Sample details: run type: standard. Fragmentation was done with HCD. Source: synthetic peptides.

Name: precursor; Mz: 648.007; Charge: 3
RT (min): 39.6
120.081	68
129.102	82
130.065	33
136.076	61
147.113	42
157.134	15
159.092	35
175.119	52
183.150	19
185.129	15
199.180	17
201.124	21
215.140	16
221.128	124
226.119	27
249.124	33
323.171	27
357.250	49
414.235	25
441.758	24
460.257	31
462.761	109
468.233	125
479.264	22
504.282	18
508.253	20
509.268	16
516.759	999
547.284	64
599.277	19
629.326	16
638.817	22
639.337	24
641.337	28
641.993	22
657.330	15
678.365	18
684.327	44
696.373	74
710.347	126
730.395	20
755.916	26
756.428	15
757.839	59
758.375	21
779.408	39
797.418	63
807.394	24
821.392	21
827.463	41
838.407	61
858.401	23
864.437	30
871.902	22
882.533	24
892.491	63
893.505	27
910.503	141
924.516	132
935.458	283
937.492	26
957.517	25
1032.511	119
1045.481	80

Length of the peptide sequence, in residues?
17 residues.

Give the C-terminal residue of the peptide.
Arginine [R].

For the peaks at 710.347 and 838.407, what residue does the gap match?
The gap is 128.060, which matches glutamine (Q), residue mass 128.059.

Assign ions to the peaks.
- 175.119: y1
- 547.284: y5
- 710.347: y6
- 838.407: y7
- 935.458: y8
- 468.233: y8++
- 1032.511: y9
- 516.759: y9++
- 864.437: y15++
- 215.140: b2
- 797.418: b7
- 910.503: b8
- 504.282: b9++
- 779.408: b7-H2O
- 892.491: b8-H2O
- 201.124: int SL
- 226.119: int PQ
- 323.171: int PPQ
- 120.081: immonium F
- 136.076: immonium Y

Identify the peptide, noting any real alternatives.
1. LTKYGFSLPPQYSGLDR (prob. 0.99)

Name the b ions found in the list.
b2, b7, b8 and b9.

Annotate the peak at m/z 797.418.
The ion b7 gives the peak at m/z 797.418; it corresponds to the first 7 residues (LTKYGFS), charge 1+.

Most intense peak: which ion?
m/z 516.759 is identified as y9++, representing the last 9 residues (PPQYSGLDR), charge 2+.

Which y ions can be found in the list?
y1, y5, y6, y7, y8, y9 and y15.